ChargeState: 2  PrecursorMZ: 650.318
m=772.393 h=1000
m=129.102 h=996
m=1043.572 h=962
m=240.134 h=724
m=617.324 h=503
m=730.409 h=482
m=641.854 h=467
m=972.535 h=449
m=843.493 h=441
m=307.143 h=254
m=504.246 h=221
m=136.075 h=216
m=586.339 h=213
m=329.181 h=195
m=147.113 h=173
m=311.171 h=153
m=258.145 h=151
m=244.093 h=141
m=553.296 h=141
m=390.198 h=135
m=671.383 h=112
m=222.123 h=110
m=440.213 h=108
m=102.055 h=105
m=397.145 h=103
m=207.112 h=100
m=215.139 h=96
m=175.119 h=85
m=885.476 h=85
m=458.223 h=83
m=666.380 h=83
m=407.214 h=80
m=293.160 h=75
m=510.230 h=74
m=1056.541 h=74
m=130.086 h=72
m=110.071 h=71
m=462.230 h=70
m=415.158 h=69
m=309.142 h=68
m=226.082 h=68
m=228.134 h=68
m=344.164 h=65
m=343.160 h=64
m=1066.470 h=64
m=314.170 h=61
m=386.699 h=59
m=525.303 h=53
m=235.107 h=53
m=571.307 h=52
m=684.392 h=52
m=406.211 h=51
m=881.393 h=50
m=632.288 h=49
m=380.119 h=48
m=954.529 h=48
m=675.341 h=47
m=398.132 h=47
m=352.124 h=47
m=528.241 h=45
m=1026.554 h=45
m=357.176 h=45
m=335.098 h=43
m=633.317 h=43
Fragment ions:
- 175.119: y_1
- 462.230: y_4
- 675.341: y_6
- 772.393: y_7
- 386.699: y_7^2
- 885.476: y_8
- 1056.541: y_10
- 244.093: b_2
- 415.158: b_4
- 528.241: b_5
- 226.082: b_2-18
- 397.145: b_4-18
- 398.132: b_4-17
- 510.230: b_5-18
- 102.055: a_1
Proposed peptide: ENGNIPNVSAER
Probability: 99%
Other possibilities: none found
Molecular formula: C52H86N18O21
Monoisotopic mass: 1298.6215 Da
Matched intensity: 19%
Stretches of unproven order: E1-N2, G3-N4, N7-V8, S9-E11
Apparently also in the isolation window: EKAELILNGGEK (2+), giving y_1 147.113, b_2 258.145, b_3 329.181, y_4 390.198, b_4 458.223, b_5 571.307, y_6 617.324, b_6 684.392, y_7 730.409, y_8 843.493, y_9 972.535, y_10 1043.572

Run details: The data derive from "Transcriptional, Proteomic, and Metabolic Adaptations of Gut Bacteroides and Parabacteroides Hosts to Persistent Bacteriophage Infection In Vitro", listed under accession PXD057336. Peptides were produced with trypsin as the protease. Mass spectrometer Orbitrap Exploris 480, fragmentation HCD.